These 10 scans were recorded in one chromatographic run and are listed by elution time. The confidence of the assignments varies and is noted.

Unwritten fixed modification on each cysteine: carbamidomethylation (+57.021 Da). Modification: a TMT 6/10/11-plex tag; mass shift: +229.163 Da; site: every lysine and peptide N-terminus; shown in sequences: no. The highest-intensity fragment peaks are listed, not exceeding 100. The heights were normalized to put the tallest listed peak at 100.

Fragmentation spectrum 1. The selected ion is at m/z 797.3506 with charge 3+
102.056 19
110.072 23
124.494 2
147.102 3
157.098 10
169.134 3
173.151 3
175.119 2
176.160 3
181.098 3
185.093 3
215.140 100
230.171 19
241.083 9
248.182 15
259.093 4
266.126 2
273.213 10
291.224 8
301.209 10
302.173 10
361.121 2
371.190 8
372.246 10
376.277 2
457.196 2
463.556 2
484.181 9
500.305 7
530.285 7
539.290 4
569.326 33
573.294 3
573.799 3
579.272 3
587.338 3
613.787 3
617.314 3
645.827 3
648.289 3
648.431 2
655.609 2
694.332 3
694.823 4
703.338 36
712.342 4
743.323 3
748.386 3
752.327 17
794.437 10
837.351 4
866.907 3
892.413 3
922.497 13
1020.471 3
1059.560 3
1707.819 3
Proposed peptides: {"AAQS[+79.9663]PQQHSSGDPTEEESPV": "99%"}
Mods: phosphorylation on S4
Calculated monoisotopic mass: 2389.0274 Da
Error: +1.1 ppm
Share of listed intensity explained: 78%
From protein: Monocarboxylate transporter 1 (Slc16a1, P53986)
Protein positions: 474-493
Species: Mus musculus
Identified fragments:
215.140	y2
302.173	y3
301.209	b1
372.246	b2
500.305	b3
892.413	b6
1020.471	b7
579.272	b8²⁺
752.327	b12²⁺
569.326	b4-H3PO4
794.437	b6-H3PO4
922.497	b7-H3PO4
1059.560	b8-H3PO4
530.285	b8-H3PO4²⁺
573.799	b9-H3PO4²⁺
613.787	b9-H2O²⁺
617.314	b10-H3PO4²⁺
645.827	b11-H3PO4²⁺
703.338	b12-H3PO4²⁺
743.323	b12-H2O²⁺
866.907	b15-H3PO4²⁺
273.213	a1
157.098	internal SP-CO
185.093	internal SP
241.083	internal EE-H2O
259.093	internal EE
266.126	internal QH
457.196	internal PTEE
102.056	imm E
110.072	imm H
230.171	cleaved tag

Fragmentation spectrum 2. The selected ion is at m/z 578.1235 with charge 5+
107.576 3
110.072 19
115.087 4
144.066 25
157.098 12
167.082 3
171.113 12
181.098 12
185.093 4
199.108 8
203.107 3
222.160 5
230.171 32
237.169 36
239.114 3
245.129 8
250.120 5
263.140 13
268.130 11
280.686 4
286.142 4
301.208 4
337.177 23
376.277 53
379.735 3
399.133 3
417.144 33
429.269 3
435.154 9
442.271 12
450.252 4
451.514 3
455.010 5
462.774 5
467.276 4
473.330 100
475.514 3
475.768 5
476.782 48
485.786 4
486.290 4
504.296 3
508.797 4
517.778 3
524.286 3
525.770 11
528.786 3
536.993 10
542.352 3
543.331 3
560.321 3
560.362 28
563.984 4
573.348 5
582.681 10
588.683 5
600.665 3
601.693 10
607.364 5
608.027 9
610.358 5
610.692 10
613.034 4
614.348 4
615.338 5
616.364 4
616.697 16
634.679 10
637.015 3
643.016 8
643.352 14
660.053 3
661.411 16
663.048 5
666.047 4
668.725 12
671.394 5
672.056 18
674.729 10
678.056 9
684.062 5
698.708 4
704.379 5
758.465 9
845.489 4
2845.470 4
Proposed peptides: {"AQGQIRS[+79.9663]PTKTHTPSPTSPK": "90%", "AQGQIRSPTKTHT[+79.9663]PSPTSPK": "5%"}
Mods: phosphorylation on S7
Calculated monoisotopic mass: 2885.5733 Da
Error: +2.7 ppm
Share of listed intensity explained: 54%
From protein: Adenylyl cyclase-associated protein 2 (Cap2, Q9CYT6)
Protein positions: 294-313
Species: Mus musculus
Identified fragments for the leading candidate:
376.277	y1
473.330	y2
237.169	y2²⁺
560.362	y3
280.686	y3²⁺
661.411	y4
758.465	y5
379.735	y5²⁺
845.489	y6
301.208	b1
429.269	b2
486.290	b3
614.348	b4
442.271	b6²⁺
525.770	b7²⁺
615.338	b12³⁺
542.352	y3-H2O
543.331	y3-NH3
462.774	y7-H2O²⁺
476.782	b7-H3PO4²⁺
157.098	internal PS-CO
167.082	internal PS-H2O
171.113	internal PT-CO
181.098	internal PT-H2O
185.093	internal PS
199.108	internal PT
239.114	internal TH
268.130	internal TPS-H2O
286.142	internal TPS
110.072	imm H
230.171	cleaved tag

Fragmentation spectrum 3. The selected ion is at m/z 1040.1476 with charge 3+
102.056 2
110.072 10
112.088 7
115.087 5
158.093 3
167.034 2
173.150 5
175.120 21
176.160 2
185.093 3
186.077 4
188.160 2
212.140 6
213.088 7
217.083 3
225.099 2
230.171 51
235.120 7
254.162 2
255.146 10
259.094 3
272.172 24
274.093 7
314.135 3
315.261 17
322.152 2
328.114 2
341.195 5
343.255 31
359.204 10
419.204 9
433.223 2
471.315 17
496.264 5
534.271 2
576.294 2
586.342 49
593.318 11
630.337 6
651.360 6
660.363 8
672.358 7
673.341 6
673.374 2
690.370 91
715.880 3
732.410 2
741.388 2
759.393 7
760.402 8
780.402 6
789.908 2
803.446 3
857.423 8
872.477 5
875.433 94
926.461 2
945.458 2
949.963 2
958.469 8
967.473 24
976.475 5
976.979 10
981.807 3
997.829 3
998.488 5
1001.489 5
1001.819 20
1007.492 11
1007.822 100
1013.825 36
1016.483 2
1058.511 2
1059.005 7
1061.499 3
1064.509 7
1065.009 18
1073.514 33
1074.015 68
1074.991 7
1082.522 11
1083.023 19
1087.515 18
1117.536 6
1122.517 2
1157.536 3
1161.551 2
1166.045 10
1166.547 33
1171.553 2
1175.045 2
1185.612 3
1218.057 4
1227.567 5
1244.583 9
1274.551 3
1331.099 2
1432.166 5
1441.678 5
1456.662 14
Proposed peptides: {"LQDSSDPDTGSEEEVSSRLS[+79.9663]PPHSPR": "99%"}
Mods: phosphorylation on S20
Calculated monoisotopic mass: 3117.4091 Da
Error: +3.8 ppm
Share of listed intensity explained: 64%
From protein: Rho guanine nucleotide exchange factor 2 (Arhgef2, Q60875)
Protein positions: 936-961
Species: Mus musculus
Identified fragments:
175.120	y1
272.172	y2
359.204	y3
496.264	y4
593.318	y5
690.370	y6
343.255	b1
471.315	b2
586.342	b3
673.374	b4
760.402	b5
875.433	b6
1087.515	b8
1074.991	b18²⁺
158.093	y1-NH3
254.162	y2-H2O
255.146	y2-NH3
341.195	y3-H2O
576.294	y5-NH3
672.358	y6-H2O
673.341	y6-NH3
759.393	y7-H3PO4
872.477	y8-H3PO4
651.360	y12-H3PO4²⁺
715.880	y13-H3PO4²⁺
780.402	y14-H3PO4²⁺
967.473	y18-H3PO4²⁺
1073.514	y20-H3PO4²⁺
1218.057	y23-H3PO4²⁺
857.423	b6-H2O
1227.567	b10-H2O
1166.045	b20-H3PO4²⁺
315.261	a1
732.410	a5
1007.492	parent-H3PO4³⁺
185.093	internal SP
213.088	internal DP
217.083	internal DT
225.099	internal HS
235.120	internal PH
259.094	internal EE
314.135	internal PDT
322.152	internal PHS
328.114	internal DPD
419.204	internal PPHS
102.056	imm E
110.072	imm H
112.088	imm R-NH3
230.171	cleaved tag
1074.015	y20-H3PO4²⁺ 13C

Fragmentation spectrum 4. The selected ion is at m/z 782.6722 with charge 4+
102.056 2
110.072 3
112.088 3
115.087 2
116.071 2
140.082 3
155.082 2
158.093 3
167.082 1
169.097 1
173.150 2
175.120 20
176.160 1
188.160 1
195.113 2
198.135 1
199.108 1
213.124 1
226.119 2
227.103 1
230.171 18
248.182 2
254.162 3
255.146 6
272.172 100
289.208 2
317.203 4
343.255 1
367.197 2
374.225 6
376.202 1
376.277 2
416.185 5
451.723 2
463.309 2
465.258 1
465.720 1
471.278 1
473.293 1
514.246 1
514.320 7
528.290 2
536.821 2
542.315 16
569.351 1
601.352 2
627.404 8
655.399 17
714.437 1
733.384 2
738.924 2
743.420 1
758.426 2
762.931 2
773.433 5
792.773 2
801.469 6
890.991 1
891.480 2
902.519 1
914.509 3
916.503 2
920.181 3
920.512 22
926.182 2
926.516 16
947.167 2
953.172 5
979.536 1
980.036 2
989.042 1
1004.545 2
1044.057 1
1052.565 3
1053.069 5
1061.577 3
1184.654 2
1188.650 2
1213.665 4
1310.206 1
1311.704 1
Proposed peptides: {"SGPALPPEGTLARS[+79.9663]PSIDSIQKDPR": "90%"}
Mods: phosphorylation on S14
Calculated monoisotopic mass: 3126.6480 Da
Error: +3.7 ppm
Share of listed intensity explained: 64%
From protein: Catenin delta-2 (Ctnnd2, O35927)
Protein positions: 516-540
Species: Mus musculus
Identified fragments:
175.120	y1
272.172	y2
536.821	y7²⁺
317.203	b1
374.225	b2
471.278	b3
542.315	b4
655.399	b5
738.924	b13²⁺
158.093	y1-NH3
254.162	y2-H2O
255.146	y2-NH3
773.433	b14-H3PO4²⁺
979.536	b18-H3PO4²⁺
289.208	a1
514.320	a4
627.404	a5
155.082	internal GP
169.097	internal PA
195.113	internal PP
199.108	internal PE-CO
226.119	internal GPA
227.103	internal PE
473.293	internal KD
601.352	internal QKD
714.437	internal IQKD
102.056	imm E
112.088	imm R-NH3
230.171	cleaved tag
980.036	b18-H3PO4²⁺ 13C

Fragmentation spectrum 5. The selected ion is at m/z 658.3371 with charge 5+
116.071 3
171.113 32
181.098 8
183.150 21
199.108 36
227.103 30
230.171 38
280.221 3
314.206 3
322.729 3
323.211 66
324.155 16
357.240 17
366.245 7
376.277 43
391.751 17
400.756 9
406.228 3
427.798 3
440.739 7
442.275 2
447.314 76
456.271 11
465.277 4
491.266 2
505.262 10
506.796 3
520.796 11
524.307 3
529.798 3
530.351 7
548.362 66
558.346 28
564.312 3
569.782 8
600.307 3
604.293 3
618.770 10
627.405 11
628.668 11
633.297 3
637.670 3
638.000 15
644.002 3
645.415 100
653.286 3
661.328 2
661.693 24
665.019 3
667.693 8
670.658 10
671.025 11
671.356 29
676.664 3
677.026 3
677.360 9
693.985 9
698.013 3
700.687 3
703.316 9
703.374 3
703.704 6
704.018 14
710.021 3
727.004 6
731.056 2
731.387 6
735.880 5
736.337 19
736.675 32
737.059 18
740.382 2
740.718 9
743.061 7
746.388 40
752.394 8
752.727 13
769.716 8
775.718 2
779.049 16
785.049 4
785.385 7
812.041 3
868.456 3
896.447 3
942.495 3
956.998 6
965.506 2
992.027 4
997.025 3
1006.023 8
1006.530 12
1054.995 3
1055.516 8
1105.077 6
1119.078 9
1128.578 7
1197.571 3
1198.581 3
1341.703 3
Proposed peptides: {"KGS[+79.9663]S[+79.9663]EESVDEDRGLVPEPLPTAK": "95%"}
Mods: phosphorylation on S3 and phosphorylation on S4
Calculated monoisotopic mass: 3286.6344 Da
Error: +4.5 ppm
Share of listed intensity explained: 45%
From protein: Ankyrin-2 (Ank2, Q8C8R3)
Protein positions: 1697-1719
Species: Mus musculus
Identified fragments:
376.277	y1
447.314	y2
548.362	y3
645.415	y4
323.211	y4²⁺
322.729	b2²⁺
406.228	b3²⁺
618.770	b6²⁺
703.316	b14³⁺
736.337	b15³⁺
530.351	y3-H2O
627.405	y4-H2O
314.206	y4-H2O²⁺
357.240	b3-H3PO4²⁺
440.739	b4-H3PO4²⁺
505.262	b5-H3PO4²⁺
569.782	b6-H3PO4²⁺
653.286	b7-H2O²⁺
324.155	internal PEP
230.171	cleaved tag
736.675	b15³⁺ 13C

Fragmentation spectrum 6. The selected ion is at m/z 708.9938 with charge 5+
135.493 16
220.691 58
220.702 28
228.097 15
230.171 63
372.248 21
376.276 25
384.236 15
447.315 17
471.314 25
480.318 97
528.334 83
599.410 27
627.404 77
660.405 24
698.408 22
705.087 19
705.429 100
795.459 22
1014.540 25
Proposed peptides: {"AAVGVTGNDITTPPNKEPPPS[+79.9663]PEKK": "85%"}
Mods: phosphorylation on S21
Calculated monoisotopic mass: 3539.9412 Da
Error: -2.4 ppm
Share of listed intensity explained: 65%
From protein: Microtubule-associated protein 4 (Map4, P27546)
Protein positions: 647-671
Species: Mus musculus
Identified fragments:
376.276	y1
480.318	y4²⁺
372.248	b2
471.314	b3
528.334	b4
627.404	b5
1014.540	b9
660.405	y8-H3PO4²⁺
599.410	a5
698.408	internal PNKE
795.459	internal PPNKE
230.171	cleaved tag

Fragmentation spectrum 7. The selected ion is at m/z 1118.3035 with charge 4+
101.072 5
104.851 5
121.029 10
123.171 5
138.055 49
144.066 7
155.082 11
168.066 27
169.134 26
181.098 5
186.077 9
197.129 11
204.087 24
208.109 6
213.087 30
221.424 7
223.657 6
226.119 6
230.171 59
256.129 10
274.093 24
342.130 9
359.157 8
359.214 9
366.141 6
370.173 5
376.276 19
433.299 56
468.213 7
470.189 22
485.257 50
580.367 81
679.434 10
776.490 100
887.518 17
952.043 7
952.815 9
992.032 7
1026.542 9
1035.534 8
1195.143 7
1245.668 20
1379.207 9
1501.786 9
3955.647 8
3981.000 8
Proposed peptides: {"EGS[+79.9663]PLKEESLAREDS[+79.9663]PLGSPGSQPGTPDEQPVFGK": "20%", "EGS[+79.9663]PLKEESLAREDSPLGS[+79.9663]PGSQPGTPDEQPVFGK": "15%", "EGS[+79.9663]PLKEESLAREDSPLGSPGSQPGT[+79.9663]PDEQPVFGK": "10%", "EGS[+79.9663]PLKEES[+79.9663]LAREDSPLGSPGSQPGTPDEQPVFGK": "5%"}
Identified fragments for the leading candidate:
376.276	y1
433.299	y2
580.367	y3
679.434	y4
776.490	y5
1245.668	y9
359.214	b1
887.518	y6-NH3
485.257	b3-H3PO4
155.082	internal PG
169.134	internal PV-CO
197.129	internal PV
213.087	internal PD
226.119	internal QP
256.129	internal PGT
342.130	internal PDE
370.173	internal PGSQ
468.213	internal PGTPD
470.189	internal PDEQ
101.072	imm Q
230.171	cleaved tag

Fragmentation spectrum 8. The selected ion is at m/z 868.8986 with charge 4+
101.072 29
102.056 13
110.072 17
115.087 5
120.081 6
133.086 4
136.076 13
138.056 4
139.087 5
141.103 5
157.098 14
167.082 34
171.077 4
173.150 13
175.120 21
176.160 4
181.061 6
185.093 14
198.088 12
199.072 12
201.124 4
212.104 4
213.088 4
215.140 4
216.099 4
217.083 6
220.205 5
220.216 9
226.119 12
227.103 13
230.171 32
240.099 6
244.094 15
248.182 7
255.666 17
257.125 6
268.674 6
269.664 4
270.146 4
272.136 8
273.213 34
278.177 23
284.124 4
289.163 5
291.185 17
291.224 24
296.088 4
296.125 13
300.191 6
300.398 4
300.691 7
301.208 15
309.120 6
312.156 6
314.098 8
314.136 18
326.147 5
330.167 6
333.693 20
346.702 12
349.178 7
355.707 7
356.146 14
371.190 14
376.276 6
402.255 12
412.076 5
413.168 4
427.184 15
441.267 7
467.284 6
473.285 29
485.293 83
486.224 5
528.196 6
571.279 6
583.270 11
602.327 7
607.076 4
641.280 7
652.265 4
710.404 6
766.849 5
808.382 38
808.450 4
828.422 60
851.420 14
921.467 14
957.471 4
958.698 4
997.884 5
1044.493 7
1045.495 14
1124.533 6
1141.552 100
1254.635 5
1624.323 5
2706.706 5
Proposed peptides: {"ATT[+79.9663]PQLT[+79.9663]DVSEDLDQQSLPSEPEEALNR": "40%", "ATT[+79.9663]PQLTDVS[+79.9663]EDLDQQSLPSEPEEALNR": "30%", "ATT[+79.9663]PQLTDVSEDLDQQS[+79.9663]LPSEPEEALNR": "10%", "AT[+79.9663]TPQLT[+79.9663]DVSEDLDQQSLPSEPEEALNR": "10%"}
From protein: Reticulophagy regulator 2 (Retreg2, Q6NS82)
Protein positions: 323-350
Species: Mus musculus
Identified fragments for the leading candidate:
175.120	y1
289.163	y2
473.285	y4
602.327	y5
828.422	y7
957.471	y8
1044.493	y9
1141.552	y10
571.279	y10²⁺
1254.635	y11
301.208	b1
402.255	b2
583.270	b3
808.382	b5
921.467	b6
272.136	y2-NH3
1124.533	y10-NH3
485.293	b3-H3PO4
710.404	b5-H3PO4
273.213	a1
296.125	internal PSE-H2O
314.136	internal PSE
356.146	internal EPE
427.184	internal PEEA
101.072	imm Q
102.056	imm E
230.171	cleaved tag

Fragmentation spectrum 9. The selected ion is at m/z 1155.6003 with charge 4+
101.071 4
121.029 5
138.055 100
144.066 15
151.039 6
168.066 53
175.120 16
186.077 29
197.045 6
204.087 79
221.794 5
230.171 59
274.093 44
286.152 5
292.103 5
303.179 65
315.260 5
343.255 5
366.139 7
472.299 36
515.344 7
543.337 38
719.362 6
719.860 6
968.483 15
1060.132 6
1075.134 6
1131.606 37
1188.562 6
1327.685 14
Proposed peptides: {"LEAPPS[+79.9663]PSLGSGLGSKPLPPYPTEPSSPERSPPSPATDQR": "30%", "LEAPPSPSLGSGLGSKPLPPYPTEPSS[+79.9663]PERSPPSPATDQR": "10%"}
Identified fragments for the leading candidate:
175.120	y1
303.179	y2
968.483	y9
719.362	y13²⁺
343.255	b1
472.299	b2
543.337	b3
286.152	y2-NH3
1188.562	y22-NH3²⁺
315.260	a1
515.344	a3
101.071	imm Q
230.171	cleaved tag
719.860	y13²⁺ 13C

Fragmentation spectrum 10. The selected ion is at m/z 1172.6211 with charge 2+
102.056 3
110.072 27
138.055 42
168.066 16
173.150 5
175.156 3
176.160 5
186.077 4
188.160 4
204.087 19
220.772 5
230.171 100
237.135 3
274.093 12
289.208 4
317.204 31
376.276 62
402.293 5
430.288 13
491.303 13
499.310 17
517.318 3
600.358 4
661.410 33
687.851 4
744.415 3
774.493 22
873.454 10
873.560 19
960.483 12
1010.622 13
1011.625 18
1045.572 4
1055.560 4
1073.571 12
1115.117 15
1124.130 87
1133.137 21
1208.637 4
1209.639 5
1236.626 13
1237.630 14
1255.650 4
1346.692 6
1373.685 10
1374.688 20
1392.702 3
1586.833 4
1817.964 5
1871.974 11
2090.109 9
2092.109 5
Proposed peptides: {"SLST[+79.9663]SGESLYHVLGLDK": "45%", "SLSTS[+79.9663]GESLYHVLGLDK": "30%", "SLS[+79.9663]TSGESLYHVLGLDK": "15%", "SLSTSGES[+79.9663]LYHVLGLDK": "5%"}
From protein: DnaJ homolog subfamily C member 5 (Dnajc5, P60904)
Protein positions: 8-24
Species: Mus musculus
Identified fragments for the leading candidate:
376.276	y1
491.303	y2
661.410	y4
774.493	y5
873.560	y6
1010.622	y7
317.204	b1
430.288	b2
517.318	b3
499.310	b3-H2O
600.358	b4-H3PO4
744.415	b6-H3PO4
873.454	b7-H3PO4
960.483	b8-H3PO4
1073.571	b9-H3PO4
1236.626	b10-H3PO4
1373.685	b11-H3PO4
289.208	a1
402.293	a2
237.135	internal HV
102.056	imm E
110.072	imm H
230.171	cleaved tag
1237.630	b10-H3PO4 13C

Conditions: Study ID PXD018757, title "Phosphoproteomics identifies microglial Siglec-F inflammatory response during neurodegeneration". The sample is from Mus musculus. Sample details: method: TMT labelled, phosphopeptide enrichment, LC-MS/MS. Proteins were digested with trypsin. Precursor fragmentation: HCD.